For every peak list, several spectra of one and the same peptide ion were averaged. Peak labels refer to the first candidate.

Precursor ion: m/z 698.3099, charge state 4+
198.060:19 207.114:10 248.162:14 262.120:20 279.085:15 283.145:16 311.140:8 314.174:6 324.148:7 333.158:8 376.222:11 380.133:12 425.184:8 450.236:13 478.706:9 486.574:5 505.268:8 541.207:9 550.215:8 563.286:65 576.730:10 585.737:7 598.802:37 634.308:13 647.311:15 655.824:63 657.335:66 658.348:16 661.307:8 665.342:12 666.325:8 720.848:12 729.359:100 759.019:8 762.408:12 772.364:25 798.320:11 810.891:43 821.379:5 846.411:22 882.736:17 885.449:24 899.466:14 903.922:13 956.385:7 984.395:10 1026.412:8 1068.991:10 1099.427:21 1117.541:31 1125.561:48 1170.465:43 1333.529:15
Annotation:
248.16	y2 +TK
376.22	y4 +GA
505.27	y5 +E
634.31	y6 +E
762.41	y7 +K
899.47	y8 +H
450.24	y8++
1125.56	y10 +PE
563.29	y10++
598.80	y11++ +A
655.82	y12++ +N
729.36	y13++ +F
486.57	y13+++
810.89	y14++ +Y
846.41	y15++ +A
903.92	y16++ +D
1068.99	y19++ +GSW
882.74	y23+++
798.32	b8
984.40	b9 +W
1099.43	b10 +D
550.22	b10++
1170.47	b11 +A
585.74	b11++
1333.53	b12 +Y
647.31	y12-NH3++
720.85	y13-NH3++
541.21	b10-H2O++
576.73	b11-H2O++
262.12	internal FN
283.15	internal NAP
311.14	internal YF
324.15	internal WH
333.16	internal FNA
425.18	internal YFN
Proposed sequence: GSGEWHGSWDAYFNAPEHKEEGATK
Assignment confidence: high, 99%
Calculated mass: 2789.2106 Da | Share of listed intensity explained: 72% | Bonds covered: 16 of 24 | Protein match: Ferrienterobactin receptor (fepA, P05825) | Location: 171-195 | Species: Escherichia coli | Order taken from the database: G1-S2, G3-H6, G7-S8, P16-E17, G22-A23, T24-K25

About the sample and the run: The sample material stems from Escherichia coli. Fragmented using HCD.